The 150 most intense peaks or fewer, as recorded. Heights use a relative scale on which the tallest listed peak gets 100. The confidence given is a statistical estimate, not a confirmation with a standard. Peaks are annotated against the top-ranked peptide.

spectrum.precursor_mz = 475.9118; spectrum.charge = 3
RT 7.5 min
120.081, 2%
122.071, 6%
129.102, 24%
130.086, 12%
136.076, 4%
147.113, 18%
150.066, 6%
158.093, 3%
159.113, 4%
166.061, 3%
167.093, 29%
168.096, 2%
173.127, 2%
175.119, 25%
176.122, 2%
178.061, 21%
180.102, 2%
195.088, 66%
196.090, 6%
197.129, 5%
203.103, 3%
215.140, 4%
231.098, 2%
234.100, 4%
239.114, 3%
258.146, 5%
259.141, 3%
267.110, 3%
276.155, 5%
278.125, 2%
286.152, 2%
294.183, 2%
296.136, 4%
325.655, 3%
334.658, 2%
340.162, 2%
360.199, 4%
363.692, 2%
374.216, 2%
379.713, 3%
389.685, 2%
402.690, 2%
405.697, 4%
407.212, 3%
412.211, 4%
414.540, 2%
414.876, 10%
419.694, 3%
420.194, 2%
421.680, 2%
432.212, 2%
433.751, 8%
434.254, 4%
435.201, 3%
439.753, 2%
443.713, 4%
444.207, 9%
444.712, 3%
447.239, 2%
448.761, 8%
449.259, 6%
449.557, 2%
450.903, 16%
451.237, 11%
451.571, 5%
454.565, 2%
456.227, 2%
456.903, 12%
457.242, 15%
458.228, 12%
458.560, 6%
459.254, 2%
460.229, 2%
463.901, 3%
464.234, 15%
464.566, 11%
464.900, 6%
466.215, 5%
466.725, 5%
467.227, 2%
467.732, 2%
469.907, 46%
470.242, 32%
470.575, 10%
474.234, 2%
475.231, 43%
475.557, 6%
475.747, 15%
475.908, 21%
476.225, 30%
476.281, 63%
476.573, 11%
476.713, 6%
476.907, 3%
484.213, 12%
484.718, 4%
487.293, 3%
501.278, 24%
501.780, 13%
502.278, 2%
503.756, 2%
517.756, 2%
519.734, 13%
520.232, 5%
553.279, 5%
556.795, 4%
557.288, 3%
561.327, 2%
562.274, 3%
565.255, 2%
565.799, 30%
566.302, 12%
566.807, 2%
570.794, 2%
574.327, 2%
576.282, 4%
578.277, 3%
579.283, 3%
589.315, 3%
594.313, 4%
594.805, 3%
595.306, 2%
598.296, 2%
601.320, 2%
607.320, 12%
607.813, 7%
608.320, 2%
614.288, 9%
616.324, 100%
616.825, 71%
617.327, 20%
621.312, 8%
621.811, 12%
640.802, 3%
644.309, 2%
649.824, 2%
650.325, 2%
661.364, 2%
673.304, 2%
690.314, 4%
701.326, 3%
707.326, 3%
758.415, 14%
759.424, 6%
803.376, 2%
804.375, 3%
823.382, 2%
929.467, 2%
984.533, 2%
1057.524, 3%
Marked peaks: 616.324 y11^2, 616.825 y11^2+i, 195.088 b2, 469.907 parent-H2O^3, 470.242 parent-H2O^3+i, 565.799 y10^2, 167.093 a2, 175.119 y1, 501.278 y9^2, 475.908 parent^3, 617.327 y11^2+2i, 457.242 y12^3+i, 758.415 y7, 501.780 y9^2+i, 456.903 y12^3, 566.302 y10^2+i, 607.320 y11-H2O^2, 470.575 parent-H2O^3+2i, 448.761 y8-H2O^2, 607.813 y11-NH3^2, 759.424 y7+i, 196.090 b2+i, 449.259 y8-H2O^2+i, 553.279 b11-H2O^2, 556.795 y10-H2O^2, 296.136 b3, 557.288 y10-NH3^2, 158.093 y1-NH3, 562.274 b11^2, 379.713 y7^2, 325.655 b6-H2O^2, 203.103 int(TE-CO), 239.114 int(HT), 374.216 y3, 286.152 y2-NH3, 661.364 y6, 574.327 y5, 608.320 y11-NH3^2+i, 517.756 b10-H2O^2, 502.278 y9^2+2i, 566.807 y10^2+2i, 231.098 int(TE), 474.234 int(TESR), 278.125 b3-H2O, 334.658 b6^2, 176.122 y1+i, 168.096 a2+i
Top candidate: GHTESRPSSLAQR
Assignment confidence: 0.99
Mods: none
Precursor error: +1.1 ppm
Intensity explained: 50%
Bond coverage: 10 of 12
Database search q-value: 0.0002

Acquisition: Conditions of this sample: strain: H9c2. Protease for the digest: trypsin. Fragmentation mode: HCD.